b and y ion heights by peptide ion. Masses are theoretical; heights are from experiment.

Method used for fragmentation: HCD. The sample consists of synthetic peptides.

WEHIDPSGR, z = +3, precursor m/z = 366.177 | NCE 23
175.119	1	y1
208.616	37	y4^2
232.140	8	y2
266.130	3	y5^2
319.172	17	y3
341.153	12	b5^2
391.201	6	y7^2
416.225	100	y4
453.188	9	b3
455.723	26	y8^2
531.252	18	y5
566.272	1	b4
644.336	10	y6
681.299	7	b5

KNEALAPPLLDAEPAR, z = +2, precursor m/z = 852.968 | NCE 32
175.119	2	y1
243.145	5	b2
246.156	1	y2
343.209	11	y3
372.188	5	b3
443.225	7	b4
472.251	1	y4
491.272	1	y9^2
539.798	10	y10^2
543.289	19	y5
556.309	9	b5
627.346	21	b6
658.315	3	y6
724.399	2	b7
771.400	2	y7
821.452	1	b8
884.484	1	y8
934.536	1	b9
981.536	9	y9
1047.620	1	b10
1078.589	100	y10
1149.626	27	y11
1162.647	1	b11
1262.710	11	y12
1333.747	6	y13
1362.726	1	b13
1462.790	4	y14
1530.816	1	b15
1576.833	3	y15

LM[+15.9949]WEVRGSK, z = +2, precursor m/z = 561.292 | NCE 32
147.113	18	y1
261.127	18	b2
291.166	3	y3
416.213	1	b6^2
431.233	14	y7^2
447.206	3	b3
447.267	6	y4
488.239	3	b8^2
504.750	32	y8^2
546.336	18	y5
576.249	2	b4
675.378	27	y6
831.418	1	b6
861.458	100	y7
975.472	3	b8
1008.493	5	y8

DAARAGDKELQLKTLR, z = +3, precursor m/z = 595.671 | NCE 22
175.119	19	y1
379.748	12	y6^2
389.251	27	y3
436.290	82	y7^2
500.811	19	y8^2
514.262	22	b10^2
517.346	34	y4
564.859	100	y9^2
578.291	59	b11^2
630.430	39	y5
634.833	38	b12^2
657.295	58	b7
698.881	19	b13^2
758.488	22	y6
805.947	13	b15^2
914.433	23	b9